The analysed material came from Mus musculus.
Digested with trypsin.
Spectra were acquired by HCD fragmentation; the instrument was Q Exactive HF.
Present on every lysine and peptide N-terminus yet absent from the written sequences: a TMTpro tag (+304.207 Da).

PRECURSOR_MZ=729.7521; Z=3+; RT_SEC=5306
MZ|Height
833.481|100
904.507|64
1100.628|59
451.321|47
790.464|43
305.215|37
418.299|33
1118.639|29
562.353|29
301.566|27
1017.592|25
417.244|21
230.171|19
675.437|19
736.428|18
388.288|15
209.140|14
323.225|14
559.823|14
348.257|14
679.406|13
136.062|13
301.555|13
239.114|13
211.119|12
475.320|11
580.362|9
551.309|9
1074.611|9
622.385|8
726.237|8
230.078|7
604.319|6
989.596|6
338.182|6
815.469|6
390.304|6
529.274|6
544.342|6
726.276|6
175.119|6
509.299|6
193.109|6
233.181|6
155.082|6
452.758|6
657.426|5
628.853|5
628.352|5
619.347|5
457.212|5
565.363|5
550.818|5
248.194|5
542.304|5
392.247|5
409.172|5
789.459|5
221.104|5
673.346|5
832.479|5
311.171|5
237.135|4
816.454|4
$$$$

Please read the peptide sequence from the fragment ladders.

Precursor m/z = 729.7521, charge = 3+, neutral mass = 2186.234 Da.

The y series is read from the C-terminus and starts from water plus a proton (19.018):
y1 451.321: +432.303 = K(+304.21)
y2 565.363: +114.042 = N
y3 622.385: +57.022 = G
y4 679.406: +57.021 = G
y5 736.428: +57.022 = G
y6 833.481: +97.053 = P
What remains between the final y ion and the whole peptide (MH+)? 1353.76 = an open gap

b series, read from the N-terminus, beginning at a proton (1.007):
b1 418.299: +417.292 = L/I with the terminal +304.21
b2 475.320: +57.021 = G
b3 562.353: +87.033 = S
b4 675.437: +113.084 = L/I
b5 790.464: +115.027 = D
b6 904.507: +114.043 = N
b7 1017.592: +113.085 = L/I
b8 1118.639: +101.047 = T

b 1118.639 plus y 833.481 differs from the neutral mass plus two protons by 236.13 = a gap that fits H + V (order open)

Sequence with mass gaps: LGSLDNLT[gap 236.13]PGGGNK. Any L could be I.

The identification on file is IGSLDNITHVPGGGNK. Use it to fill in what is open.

236.13: HV, 236.127 by calculation
Total: 2186.230 Da calculated, 2186.234 Da from the precursor.

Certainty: 99%
Ion assignments:
* 155.082 = internal PG
* 209.140 = internal HV-CO
* 211.119 = internal TH-CO
* 221.104 = internal TH-H2O
* 230.078 = internal DN
* 237.135 = internal HV
* 239.114 = internal TH
* 305.215 = cleaved tag
* 311.171 = internal VPGG
* 338.182 = internal THV
* 390.304 = a1
* 417.244 = y6 2+
* 418.299 = b1
* 451.321 = y1
* 475.320 = b2
* 544.342 = b3-H2O
* 562.353 = b3
* 565.363 = y2
* 619.347 = b9-H2O 2+
* 622.385 = y3
* 628.352 = b9 2+
* 628.853 = b9 2+ 13C
* 657.426 = b4-H2O
* 675.437 = b4
* 679.406 = y4
* 736.428 = y5
* 790.464 = b5
* 816.454 = y6-NH3
* 833.481 = y6
* 904.507 = b6
* 989.596 = a7
* 1017.592 = b7
* 1100.628 = b8-H2O
* 1118.639 = b8